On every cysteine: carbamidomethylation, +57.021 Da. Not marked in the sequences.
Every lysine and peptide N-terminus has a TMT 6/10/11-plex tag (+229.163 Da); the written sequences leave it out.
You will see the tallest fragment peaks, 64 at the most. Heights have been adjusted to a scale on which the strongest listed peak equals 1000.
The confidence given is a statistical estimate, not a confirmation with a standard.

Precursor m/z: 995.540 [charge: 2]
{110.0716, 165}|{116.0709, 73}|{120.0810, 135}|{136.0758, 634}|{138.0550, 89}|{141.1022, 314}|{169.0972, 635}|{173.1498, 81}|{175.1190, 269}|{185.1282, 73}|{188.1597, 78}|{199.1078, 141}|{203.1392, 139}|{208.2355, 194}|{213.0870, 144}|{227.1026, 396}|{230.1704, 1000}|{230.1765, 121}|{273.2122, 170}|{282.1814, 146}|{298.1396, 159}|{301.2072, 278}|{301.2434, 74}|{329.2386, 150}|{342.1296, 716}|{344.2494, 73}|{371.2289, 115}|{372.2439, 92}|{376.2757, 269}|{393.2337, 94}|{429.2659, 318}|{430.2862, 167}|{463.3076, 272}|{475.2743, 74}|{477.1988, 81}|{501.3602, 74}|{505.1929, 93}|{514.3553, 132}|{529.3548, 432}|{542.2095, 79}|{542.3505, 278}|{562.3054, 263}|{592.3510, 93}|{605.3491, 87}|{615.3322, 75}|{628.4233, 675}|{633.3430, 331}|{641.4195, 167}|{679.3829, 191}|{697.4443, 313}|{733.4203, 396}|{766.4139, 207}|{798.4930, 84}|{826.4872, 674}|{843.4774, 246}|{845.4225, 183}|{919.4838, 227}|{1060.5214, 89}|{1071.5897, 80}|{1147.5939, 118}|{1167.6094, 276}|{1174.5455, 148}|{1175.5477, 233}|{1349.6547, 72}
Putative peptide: AAGLVSDLDADSGLTLSR, 99%
Mods: only the fixed ones; Molecular formula: C81[13C]4H145N22[15N]O31; Bonds covered: 9 of 17; Species: Homo sapiens; Residues whose order the peaks leave open: S6-D7, L8-D9, A10-D11, S12-S17
Fragment matches:
m/z 175.1190: y_1+
m/z 733.4203: y_7+
m/z 919.4838: y_9+
m/z 1147.5939: y_11+
m/z 1349.6547: y_13+
m/z 301.2072: b_1+
m/z 372.2439: b_2+
m/z 429.2659: b_3+
m/z 542.3505: b_4+
m/z 641.4195: b_5+
m/z 843.4774: b_7+
m/z 1071.5897: b_9+
m/z 273.2122: a_1+
m/z 344.2494: a_2+
m/z 514.3553: a_4+
m/z 230.1704: tag ion

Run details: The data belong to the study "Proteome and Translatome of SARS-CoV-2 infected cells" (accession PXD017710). The sample is from Homo sapiens. Enzyme: trypsin. Instrument = Q Exactive HF; fragmentation = HCD.